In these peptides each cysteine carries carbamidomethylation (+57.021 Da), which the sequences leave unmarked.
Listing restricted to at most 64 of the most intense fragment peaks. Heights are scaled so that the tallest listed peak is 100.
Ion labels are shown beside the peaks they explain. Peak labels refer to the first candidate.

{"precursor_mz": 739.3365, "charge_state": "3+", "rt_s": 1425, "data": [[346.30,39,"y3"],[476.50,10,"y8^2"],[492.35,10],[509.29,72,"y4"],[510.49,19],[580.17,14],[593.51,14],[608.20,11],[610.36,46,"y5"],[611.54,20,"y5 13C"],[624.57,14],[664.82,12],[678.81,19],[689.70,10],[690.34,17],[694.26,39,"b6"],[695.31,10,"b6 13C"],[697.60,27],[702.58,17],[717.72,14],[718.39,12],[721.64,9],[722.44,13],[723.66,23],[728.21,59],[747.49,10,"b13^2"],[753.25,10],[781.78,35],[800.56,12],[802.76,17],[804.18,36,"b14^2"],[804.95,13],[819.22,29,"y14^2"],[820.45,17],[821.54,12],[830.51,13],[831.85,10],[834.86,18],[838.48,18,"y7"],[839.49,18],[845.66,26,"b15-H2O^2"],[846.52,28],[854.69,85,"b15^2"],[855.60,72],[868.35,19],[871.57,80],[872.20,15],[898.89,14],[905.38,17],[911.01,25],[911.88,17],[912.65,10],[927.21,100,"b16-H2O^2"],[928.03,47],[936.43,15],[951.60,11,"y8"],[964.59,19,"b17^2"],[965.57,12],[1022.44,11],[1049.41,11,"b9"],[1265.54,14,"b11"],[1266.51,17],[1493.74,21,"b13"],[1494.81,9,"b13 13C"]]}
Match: PGMFFNPEESELDLTYGNR
Match confidence: 0.99
PTMs: none; Calculated monoisotopic mass: 2214.9892 Da; Bond coverage: 10 of 18; Protein's organism: Homo sapiens; Precursor neutral mass: 2214.988 Da; Order taken from the database: P1-F5, P7-E9, S10-E11, N18-R19

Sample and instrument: Organism(s): Homo sapiens. The sample: strain: HEK293T; material: Flag-immunopurified G6PD from cells; genotype: G6PD site-specific acetyl-lysine K432; extract: in-gel trypsin digest of G6PD band. Proteins were proteolysed with trypsin. The spectra come from LTQ Orbitrap, and fragmentation was by CID. Fragment tolerance: 0.5 m/z.